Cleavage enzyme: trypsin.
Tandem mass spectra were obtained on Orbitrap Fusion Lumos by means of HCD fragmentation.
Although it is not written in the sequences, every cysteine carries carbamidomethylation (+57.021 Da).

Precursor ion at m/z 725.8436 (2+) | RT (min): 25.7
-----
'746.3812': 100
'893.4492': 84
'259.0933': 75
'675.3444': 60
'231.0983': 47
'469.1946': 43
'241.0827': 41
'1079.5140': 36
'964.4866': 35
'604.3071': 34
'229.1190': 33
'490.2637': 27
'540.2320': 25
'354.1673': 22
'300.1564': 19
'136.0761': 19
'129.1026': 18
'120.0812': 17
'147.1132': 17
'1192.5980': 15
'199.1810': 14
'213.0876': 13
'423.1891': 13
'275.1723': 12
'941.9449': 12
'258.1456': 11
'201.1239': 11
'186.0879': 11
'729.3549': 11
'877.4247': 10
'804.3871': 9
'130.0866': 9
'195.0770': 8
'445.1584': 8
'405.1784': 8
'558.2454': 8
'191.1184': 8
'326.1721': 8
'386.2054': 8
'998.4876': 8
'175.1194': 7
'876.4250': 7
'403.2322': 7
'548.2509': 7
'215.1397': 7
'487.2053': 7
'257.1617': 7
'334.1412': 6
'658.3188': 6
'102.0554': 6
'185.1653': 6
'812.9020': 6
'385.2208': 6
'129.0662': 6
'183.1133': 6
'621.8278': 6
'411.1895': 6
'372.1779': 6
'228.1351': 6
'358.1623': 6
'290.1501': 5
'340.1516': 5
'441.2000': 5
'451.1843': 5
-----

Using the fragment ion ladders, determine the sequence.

Precursor at m/z 725.8436 and 2+, hence neutral mass 1449.673 Da.

y series, reading in from the C-terminus, initial value water plus a proton (19.018):
y1 147.1132: +128.0954 = K
y2 275.1723: +128.0591 = Q
y3 403.2322: +128.0599 = Q
y4 490.2637: +87.0315 = S
y5 604.3071: +114.0434 = N
y6 675.3444: +71.0373 = A
y7 746.3812: +71.0368 = A
y8 893.4492: +147.0680 = F
y9 964.4866: +71.0374 = A
y10 1079.5140: +115.0274 = D
y11 1192.5980: +113.0840 = L/I
Subtract the last y ion from the whole peptide (MH+): 258.08 = tentatively E + E

Here is the b series, read from the N-terminus and starting from a proton (1.007):
b2 259.0933: +258.0860 = tentatively E + E
b3 372.1779: +113.0846 = L/I
b4 487.2053: +115.0274 = D
b5 558.2454: +71.0401 = A

Reading, N- to C-terminus: <gap 258.0860>LDAFAANSQQK (unresolved stretches are given as masses). Each L may be isoleucine.

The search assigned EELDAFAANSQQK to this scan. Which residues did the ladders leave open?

EE accounts for the 258.0860 gap (calc. 258.085).
Total: 1449.674 Da calculated, 1449.673 Da from the precursor.

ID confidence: secure
Fragment matches: 102.0554: a1, 120.0812: immonium F, 129.1026: y1-H2O, 130.0866: y1-NH3, 147.1132: y1, 186.0879: internal AN, 201.1239: internal LD-CO, 229.1190: internal LD, 231.0983: a2, 241.0827: b2-H2O, 257.1617: y2-H2O, 258.1456: y2-NH3, 259.0933: b2, 275.1723: y2, 290.1501: internal AFA, 300.1564: internal LDA, 334.1412: internal DAF, 340.1516: internal ELD-H2O, 354.1673: b3-H2O, 358.1623: internal ELD, 372.1779: b3, 385.2208: y3-H2O, 386.2054: y3-NH3, 403.2322: y3, 405.1784: internal DAFA, 469.1946: b4-H2O, 487.2053: b4, 490.2637: y4, 540.2320: b5-H2O, 558.2454: b5, 604.3071: y5, 658.3188: y6-NH3, 675.3444: y6, 729.3549: y7-NH3, 746.3812: y7, 876.4250: y8-NH3, 893.4492: y8, 964.4866: y9, 1079.5140: y10, 1192.5980: y11